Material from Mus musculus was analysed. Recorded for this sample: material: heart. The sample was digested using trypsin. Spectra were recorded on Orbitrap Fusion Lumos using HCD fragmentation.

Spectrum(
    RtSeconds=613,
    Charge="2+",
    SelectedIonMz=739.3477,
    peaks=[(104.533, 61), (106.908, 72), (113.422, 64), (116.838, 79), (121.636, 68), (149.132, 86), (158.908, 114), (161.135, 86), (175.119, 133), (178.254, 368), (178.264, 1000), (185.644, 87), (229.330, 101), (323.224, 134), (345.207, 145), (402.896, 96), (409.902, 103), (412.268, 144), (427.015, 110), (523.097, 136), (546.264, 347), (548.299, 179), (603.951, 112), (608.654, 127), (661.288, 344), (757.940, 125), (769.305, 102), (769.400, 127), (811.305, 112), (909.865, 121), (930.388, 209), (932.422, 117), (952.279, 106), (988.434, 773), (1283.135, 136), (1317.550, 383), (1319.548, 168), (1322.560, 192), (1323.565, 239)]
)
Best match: [+304.2071]-NEGPDDEQNR (probable, 90%)
Modified residues: a TMTpro tag on the N-terminus
Formula: C52[13C]7H93N17[15N]2O25
Calculated mass: 1476.6766 Da
Mass error: +2.9 ppm
Explained intensity: 18%
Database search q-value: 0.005
Order taken from the database: N1-E2, G3-D5, E7-N9
Peak labels:
175.119,y1
546.264,y4
548.299,b2
661.288,y5
930.388,y8
932.422,b6